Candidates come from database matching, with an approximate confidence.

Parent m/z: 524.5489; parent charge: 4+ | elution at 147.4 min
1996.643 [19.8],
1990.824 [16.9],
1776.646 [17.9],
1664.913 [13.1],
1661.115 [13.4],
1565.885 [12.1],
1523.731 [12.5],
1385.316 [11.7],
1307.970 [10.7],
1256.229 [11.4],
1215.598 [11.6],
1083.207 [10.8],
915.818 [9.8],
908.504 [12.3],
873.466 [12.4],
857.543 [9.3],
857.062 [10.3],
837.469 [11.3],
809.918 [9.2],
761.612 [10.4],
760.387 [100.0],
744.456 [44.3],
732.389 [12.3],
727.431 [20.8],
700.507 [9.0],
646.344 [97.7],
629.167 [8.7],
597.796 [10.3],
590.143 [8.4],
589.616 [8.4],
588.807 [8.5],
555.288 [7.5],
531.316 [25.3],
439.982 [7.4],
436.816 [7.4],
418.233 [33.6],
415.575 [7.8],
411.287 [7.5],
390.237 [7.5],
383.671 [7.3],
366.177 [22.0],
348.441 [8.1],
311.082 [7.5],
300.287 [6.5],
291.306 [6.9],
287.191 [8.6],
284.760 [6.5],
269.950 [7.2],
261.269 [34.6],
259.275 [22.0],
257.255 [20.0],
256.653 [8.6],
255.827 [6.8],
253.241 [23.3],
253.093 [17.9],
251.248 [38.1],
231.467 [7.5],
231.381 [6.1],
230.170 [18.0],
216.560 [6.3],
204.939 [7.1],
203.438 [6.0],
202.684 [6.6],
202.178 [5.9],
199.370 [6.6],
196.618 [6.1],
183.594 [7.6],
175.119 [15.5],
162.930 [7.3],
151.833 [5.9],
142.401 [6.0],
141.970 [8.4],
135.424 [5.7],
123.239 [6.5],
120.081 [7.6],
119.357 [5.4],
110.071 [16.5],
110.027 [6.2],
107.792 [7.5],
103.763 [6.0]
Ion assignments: {"y1 +R": 175.119, "y4 +PK(tmt)D": 744.456, "y5 +L": 857.543, "b1 +(tmt)-G": 287.191, "b2 +M": 418.233, "b3 +L": 531.316, "b4 +D": 646.344, "b5 +N": 760.387, "b6 +I": 873.466, "y4-NH3": 727.431, "a2": 390.237, "a5": 732.389, "int. IDH": 366.177, "H immonium": 110.071, "whole tag": 230.170}
Match: (tmt)-GMLDNIIDHLPK(tmt)DR (almost certain, 99%)
PTMs: a TMT 6/10/11-plex tag on the N-terminus and a TMT 6/10/11-plex tag on K12 | Chemical formula: C86[13C]8H157N23[15N]2O26S | Calculated mass: 2094.1661 Da | Precursor error: +0.2 ppm | Bonds covered: 9 of 13 | Observed mass: 2094.166 Da | Stretches of unproven order: I7-H9, P11-D13

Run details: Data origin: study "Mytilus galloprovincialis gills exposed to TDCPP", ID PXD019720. Taxon: Mytilus galloprovincialis. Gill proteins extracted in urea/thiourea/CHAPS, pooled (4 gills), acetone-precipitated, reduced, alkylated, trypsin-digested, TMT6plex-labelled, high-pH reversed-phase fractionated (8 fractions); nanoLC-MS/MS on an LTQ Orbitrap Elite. Sample details: run type: fraction series; material: gills; mixed conditions: control, solvent control (acetone) and TDCPP 10 µg/L at 7 and 28 days; extract: high pH reversed-phase peptide fraction; fraction: fraction 6. The sample was digested using trypsin. Instrument: LTQ Orbitrap Elite.